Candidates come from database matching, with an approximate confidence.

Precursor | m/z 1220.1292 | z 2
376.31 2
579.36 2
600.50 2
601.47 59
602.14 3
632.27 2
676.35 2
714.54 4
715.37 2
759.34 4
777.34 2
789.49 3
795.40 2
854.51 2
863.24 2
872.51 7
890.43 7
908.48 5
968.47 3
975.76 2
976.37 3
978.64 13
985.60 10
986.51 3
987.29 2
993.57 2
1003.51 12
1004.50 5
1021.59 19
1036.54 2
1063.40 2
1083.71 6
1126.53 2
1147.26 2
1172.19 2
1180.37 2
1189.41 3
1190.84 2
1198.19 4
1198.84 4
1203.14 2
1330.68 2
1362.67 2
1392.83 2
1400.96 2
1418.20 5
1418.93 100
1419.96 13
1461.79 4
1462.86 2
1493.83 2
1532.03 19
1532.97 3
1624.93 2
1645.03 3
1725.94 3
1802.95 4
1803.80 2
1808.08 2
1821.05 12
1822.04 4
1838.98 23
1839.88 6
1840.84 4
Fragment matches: y3 (601.47); y4 (714.54); y6 (978.64); y10 (1418.93); y11 (1532.03); y12 (1645.03); b7 (795.40); b8 (908.48); b9 (1021.59); b12 (1362.67); b13 (1461.79); b14 (1624.93); b15 (1725.94); b16 (1838.98); y10-H2O (1400.96); b7-H2O (777.34); b8-H2O (890.43); b9-H2O (1003.51); b16-H2O (1821.05); y4 iso1 (715.37); y10 iso1 (1419.96); b13 iso1 (1462.86); y11 iso1 (1532.97); b16 iso1 (1839.88)
What it could be:
1. TTEDGQYIIPDEVYTIPQK[TMT6plex] (confident)
Mods: a TMT 6/10/11-plex tag on K19; Calculated monoisotopic mass: 2438.2420 Da; Share of listed intensity explained: 73%; Bonds covered: 8 of 18; Observed mass: 2438.244 Da; Order not fixed by the main ion series: T1-Y7, P10-E12, P17-K19

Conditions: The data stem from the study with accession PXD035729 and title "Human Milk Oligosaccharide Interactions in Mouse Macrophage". Material from Mus musculus was analysed. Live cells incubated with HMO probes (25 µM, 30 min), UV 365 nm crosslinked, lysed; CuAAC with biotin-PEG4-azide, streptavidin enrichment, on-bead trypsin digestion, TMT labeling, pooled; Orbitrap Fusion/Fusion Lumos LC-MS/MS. Conditions of this sample: strain: RAW 264.7; material: macrophage cells; extract: streptavidin enrichment of probe-crosslinked proteins. Digestion enzyme: trypsin. The technique used to fragment the peptides was CID. Low-resolution MS/MS; allow 0.5 m/z on fragment masses.